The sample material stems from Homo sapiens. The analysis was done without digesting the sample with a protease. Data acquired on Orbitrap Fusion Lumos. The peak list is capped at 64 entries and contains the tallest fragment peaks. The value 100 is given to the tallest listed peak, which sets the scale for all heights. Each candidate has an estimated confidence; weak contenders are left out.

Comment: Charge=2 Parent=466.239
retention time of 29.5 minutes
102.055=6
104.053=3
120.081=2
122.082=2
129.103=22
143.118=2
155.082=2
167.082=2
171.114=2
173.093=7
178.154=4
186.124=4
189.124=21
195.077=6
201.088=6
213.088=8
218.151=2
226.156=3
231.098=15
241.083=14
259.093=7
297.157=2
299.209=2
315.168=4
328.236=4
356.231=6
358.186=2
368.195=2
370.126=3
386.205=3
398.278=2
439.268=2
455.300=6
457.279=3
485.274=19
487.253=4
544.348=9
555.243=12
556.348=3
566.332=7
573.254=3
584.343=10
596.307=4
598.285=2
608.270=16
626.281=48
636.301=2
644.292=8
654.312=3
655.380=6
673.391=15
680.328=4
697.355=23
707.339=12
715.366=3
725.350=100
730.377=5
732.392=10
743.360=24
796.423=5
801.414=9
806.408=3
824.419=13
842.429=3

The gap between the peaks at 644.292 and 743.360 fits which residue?
Observed difference: 99.068. Matching residue: valine (V). Residue mass: 99.068.

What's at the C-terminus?
Alanine, written A.

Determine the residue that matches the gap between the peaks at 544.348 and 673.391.
The two peaks differ by 129.043; this matches glutamate (E), residue mass 129.043.

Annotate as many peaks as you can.
a1 102.055 | y2-H2O 171.114 | internal GK 186.124 | y2 189.124 | a2 231.098 | b2-H2O 241.083 | b2 259.093 | internal EGK-H2O 297.157 | internal KAV 299.209 | internal EGK 315.168 | internal GKAV 356.231 | b3-H2O 370.126 | internal EGKA 386.205 | internal KAVV 398.278 | y6 544.348 | b5-H2O 555.243 | b5 573.254 | b6-H2O 626.281 | b6 644.292 | y7-H2O 655.380 | y7 673.391 | a7 715.366 | b7-H2O 725.350 | b7 743.360 | b8-H2O 824.419 | b8 842.429

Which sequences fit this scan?
EEEGKAVVA
Estimated probability: 99%

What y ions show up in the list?
y2, y6 and y7.

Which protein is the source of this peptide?
Serine/threonine-protein phosphatase 4 regulatory subunit 3B (PPP4R3B, Q5MIZ7), residues 722 to 730.

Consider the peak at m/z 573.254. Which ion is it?
The annotation at m/z 573.254 is b5, which stands for the first 5 residues (EEEGK), charge 1+.

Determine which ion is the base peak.
The ion observed at m/z 725.350 is b7-H2O. It represents the first 7 residues (EEEGKAV), charge 1+ after loss of water.